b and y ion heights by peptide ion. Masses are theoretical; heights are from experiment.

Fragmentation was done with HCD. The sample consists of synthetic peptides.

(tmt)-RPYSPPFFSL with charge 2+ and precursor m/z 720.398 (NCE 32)
132.1019  7 y1+
219.1339  37 y2+
366.2024  7 y3+
386.2713  17 b1+
415.7397  11 b5++
464.2661  39 b6++
537.8004  88 b7++
610.3235  4 y5+
611.3345  100 b8++
654.8505  64 b9++
707.3763  30 y6+
733.4194  14 b4+
794.4083  2 y7+
1054.5244  2 y9+
1074.5934  18 b7+
1221.6617  7 b8+
1308.6938  1 b9+

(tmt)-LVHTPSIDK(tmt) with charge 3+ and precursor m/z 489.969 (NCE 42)
290.1944  15 b3++
340.7183  11 b4++
343.2543  56 b1+
376.2757  46 y1+
389.2447  1 b5++
394.7394  3 y5++
442.3227  100 b2+
491.3027  37 y2+
579.3816  20 b3+
604.3867  19 y3+
680.4293  3 b4+
691.4188  32 y4+
788.4716  13 y5+

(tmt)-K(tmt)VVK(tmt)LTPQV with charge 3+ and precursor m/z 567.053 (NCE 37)
118.0863  3 y1+
246.1448  10 y2+
294.2177  14 b1++
343.1976  62 y3+
343.7519  17 b2++
393.2861  14 b3++
444.2453  7 y4+
571.9150  36 b4++
587.4281  8 b1+
628.4571  42 b5++
678.9809  100 b6++
785.5649  4 b3+
791.5366  11 b8++
914.5872  6 y6+
1013.6556  4 y7+
1112.7241  3 y8+

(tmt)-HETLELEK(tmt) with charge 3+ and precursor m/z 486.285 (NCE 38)
184.1182  7 b1++
248.6395  15 b2++
299.1633  50 b3++
355.7054  7 b4++
367.2291  47 b1+
376.2757  84 y1+
420.2267  8 b5++
481.2920  1 y6++
496.2717  38 b2+
505.3183  85 y2+
597.3194  100 b3+
618.4024  48 y3+
710.4034  17 b4+
747.4450  20 y4+
839.4460  19 b5+
860.5291  2 y5+

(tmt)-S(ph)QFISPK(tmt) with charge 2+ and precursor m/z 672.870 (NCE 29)
376.2757  32 y1+
397.1686  40 b1+
473.3285  100 y2+
560.3605  76 y3+
672.2955  23 b3+
785.3796  26 b4+
820.5130  19 y5+
872.4117  9 b5+
948.5716  21 y6+

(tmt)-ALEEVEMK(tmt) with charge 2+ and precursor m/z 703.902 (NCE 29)
301.2073  100 b1+
376.2757  65 y1+
414.2914  74 b2+
507.3162  97 y2+
543.3340  80 b3+
636.3588  76 y3+
672.3766  88 b4+
735.4272  65 y4+
771.4450  56 b5+
864.4698  57 y5+
900.4876  80 b6+
993.5124  51 y6+
1031.5281  31 b7+
1106.5964  58 y7+

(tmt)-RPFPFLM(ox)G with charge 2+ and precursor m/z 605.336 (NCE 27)
223.0747  42 y2+
336.1588  13 y3+
364.2263  7 b4++
386.2713  25 b1+
437.7605  20 b5++
494.3025  67 b6++
567.8202  100 b7++
580.2800  23 y5+
630.3925  19 b3+
824.4011  13 y7+
874.5137  17 b5+
987.5977  24 b6+

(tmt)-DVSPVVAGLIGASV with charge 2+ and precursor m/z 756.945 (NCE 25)
205.1183  17 y2+
333.1768  11 y4+
446.2609  28 y5+
531.2976  11 b3+
616.3665  6 y7+
687.4036  6 y8+
727.4188  28 b5+
826.4872  56 b6+
897.5243  44 b7+
954.5458  100 b8+
1067.6299  78 b9+
1180.7139  39 b10+
1237.7354  11 b11+

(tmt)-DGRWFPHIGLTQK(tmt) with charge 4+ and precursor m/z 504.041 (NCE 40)
279.6635  10 b3++
345.1971  13 b1+
372.7032  6 b4++
375.8646  6 b7+++
376.2757  59 y1+
413.5592  1 b8+++
432.5664  5 b9+++
446.2374  55 b5++
494.7637  45 b6++
504.3343  77 y2+
513.3189  2 y7++
558.3197  2 b3+
561.8453  1 y8++
563.2932  100 b7++
605.3820  29 y3+
619.8352  6 b8++
648.3459  16 b9++
704.8880  2 b10++
718.4661  5 y4+
744.3990  2 b4+
775.4875  15 y5+
888.5716  1 y6+
891.4675  4 b5+
988.5202  4 b6+
1125.5791  1 b7+

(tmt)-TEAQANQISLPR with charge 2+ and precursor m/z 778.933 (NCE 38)
175.1190  82 y1+
272.1717  62 y2+
331.2179  56 b1+
460.2605  96 b2+
472.2878  32 y4+
531.2976  57 b3+
585.3719  21 y5+
659.3562  100 b4+
730.3933  59 b5+
844.4362  55 b6+
898.5105  43 y8+
972.4948  71 b7+
1026.5691  38 y9+
1097.6062  67 y10+
1226.6488  55 y11+

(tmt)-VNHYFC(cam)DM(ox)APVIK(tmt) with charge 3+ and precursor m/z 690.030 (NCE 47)
290.6739  57 b3++
329.2386  30 b1+
372.2055  25 b4++
376.2757  67 y1+
443.2816  100 b2+
445.7397  7 b5++
489.3598  52 y2+
525.7551  2 b6++
580.3405  93 b3+
583.2686  10 b7++
588.4282  17 y3+
685.4810  21 y4+
743.4038  12 b4+
756.5181  2 y5+
890.4722  3 b5+
1165.5298  2 b7+

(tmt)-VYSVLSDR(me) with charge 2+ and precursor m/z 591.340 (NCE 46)
189.1346  100 y1+
304.1616  7 y2+
329.2386  34 b1+
391.1936  5 y3+
492.3019  19 b2+
504.2776  5 y4+
579.3340  37 b3+
603.3461  3 y5+
678.4024  13 b4+
690.3781  5 y6+
791.4865  3 b5+
853.4414  7 y7+
993.5454  1 b7+

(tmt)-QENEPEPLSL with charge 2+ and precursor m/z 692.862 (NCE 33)
132.1019  5 y1+
219.1339  21 y2+
332.2180  2 y3+
358.2288  4 b1+
429.2708  29 y4+
487.2714  5 b2+
601.3143  9 b3+
730.3569  56 b4+
827.4097  5 b5+
956.4523  100 b6+
1166.5891  9 b8+

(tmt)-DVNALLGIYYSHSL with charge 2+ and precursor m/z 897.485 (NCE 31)
110.0706  80 imm(H)
219.1339  4 y2+
345.1971  15 b1+
356.1928  65 y3+
443.2249  39 y4+
444.2656  9 b2+
558.3085  15 b3+
606.2882  22 y5+
629.3456  39 b4+
742.4297  70 b5+
769.3515  22 y6+
788.4221  17 b12++
831.9381  33 b13++
855.5137  65 b6+
912.5352  100 b7+
939.4570  11 y8+
1025.6193  83 b8+
1052.5411  7 y9+
1188.6826  43 b9+
1351.7460  24 b10+
1438.7780  24 b11+